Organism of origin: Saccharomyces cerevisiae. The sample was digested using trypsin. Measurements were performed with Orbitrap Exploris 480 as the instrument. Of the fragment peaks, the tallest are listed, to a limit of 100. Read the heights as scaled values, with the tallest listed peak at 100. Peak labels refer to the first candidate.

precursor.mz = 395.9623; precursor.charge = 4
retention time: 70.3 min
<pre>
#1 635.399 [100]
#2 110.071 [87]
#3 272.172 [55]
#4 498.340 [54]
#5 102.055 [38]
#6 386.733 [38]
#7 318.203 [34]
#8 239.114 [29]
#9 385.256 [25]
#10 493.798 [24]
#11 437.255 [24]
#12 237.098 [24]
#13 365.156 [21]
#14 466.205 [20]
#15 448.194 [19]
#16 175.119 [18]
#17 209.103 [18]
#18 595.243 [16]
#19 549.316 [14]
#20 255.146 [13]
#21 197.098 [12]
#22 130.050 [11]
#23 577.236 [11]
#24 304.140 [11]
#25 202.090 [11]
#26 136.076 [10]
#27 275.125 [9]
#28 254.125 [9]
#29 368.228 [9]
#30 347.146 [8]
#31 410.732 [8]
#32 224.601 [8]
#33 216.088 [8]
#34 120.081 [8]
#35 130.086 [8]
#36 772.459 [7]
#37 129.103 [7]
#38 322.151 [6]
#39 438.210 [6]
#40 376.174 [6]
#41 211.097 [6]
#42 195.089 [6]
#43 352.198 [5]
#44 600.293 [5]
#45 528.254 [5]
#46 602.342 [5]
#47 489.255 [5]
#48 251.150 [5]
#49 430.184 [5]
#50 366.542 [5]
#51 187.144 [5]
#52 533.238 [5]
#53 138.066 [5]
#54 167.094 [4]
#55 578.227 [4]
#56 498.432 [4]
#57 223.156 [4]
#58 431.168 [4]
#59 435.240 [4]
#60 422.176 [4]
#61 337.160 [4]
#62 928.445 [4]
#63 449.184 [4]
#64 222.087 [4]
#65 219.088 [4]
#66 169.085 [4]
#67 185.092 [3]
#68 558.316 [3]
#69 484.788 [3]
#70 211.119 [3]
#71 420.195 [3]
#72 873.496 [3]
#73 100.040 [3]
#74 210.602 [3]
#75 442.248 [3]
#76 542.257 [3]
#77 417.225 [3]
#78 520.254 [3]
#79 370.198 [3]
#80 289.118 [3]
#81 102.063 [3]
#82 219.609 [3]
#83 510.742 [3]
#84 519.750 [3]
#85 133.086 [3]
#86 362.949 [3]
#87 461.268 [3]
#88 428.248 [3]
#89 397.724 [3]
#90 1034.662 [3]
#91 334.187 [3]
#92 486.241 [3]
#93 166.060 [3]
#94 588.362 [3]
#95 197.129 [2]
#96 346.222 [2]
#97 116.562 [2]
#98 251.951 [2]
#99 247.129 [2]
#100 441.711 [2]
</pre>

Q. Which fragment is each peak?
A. y1 +R = 175.119 | y2 +P = 272.172 | y3 +L = 385.256 | y4 +L = 498.340 | y5 +H = 635.399 | y5(2+) = 318.203 | y6 +H = 772.459 | y6(2+) = 386.733 | y7 +T = 873.496 | y7(2+) = 437.255 | y8(2+) +L = 493.798 | y9(2+) +E = 558.316 | b1 +[Formyl]-A = 100.040 | b2 +H = 237.098 | b3 +Q = 365.156 | b4 +T = 466.205 | b5 +E = 595.243 | b9(2+) = 542.257 | y2-NH3 = 255.146 | y3-NH3 = 368.228 | y7-H2O(2+) = 428.248 | y8-H2O(2+) = 484.788 | y9-H2O(2+) = 549.316 | b2-H2O = 219.088 | b3-H2O = 347.146 | b4-H2O = 448.194 | b4-NH3 = 449.184 | b4-H2O(2+) = 224.601 | b5-H2O = 577.236 | b5-NH3 = 578.227 | b5-H2O(2+) = 289.118 | a2 = 209.103 | a3 = 337.160 | a4 = 438.210 | int TH-CO = 211.119 | int HL-CO = 223.156 | int TH = 239.114 | int HH-CO = 247.129 | int HL = 251.150 | int HH = 275.125 | int LTH-H2O = 334.187 | int LTH = 352.198 | int THH = 376.174 | int LTHH = 489.255 | imm E = 102.055 | imm H = 110.071

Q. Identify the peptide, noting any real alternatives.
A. [Formyl]-AHQTELTHHLLPR (prob. 0.85)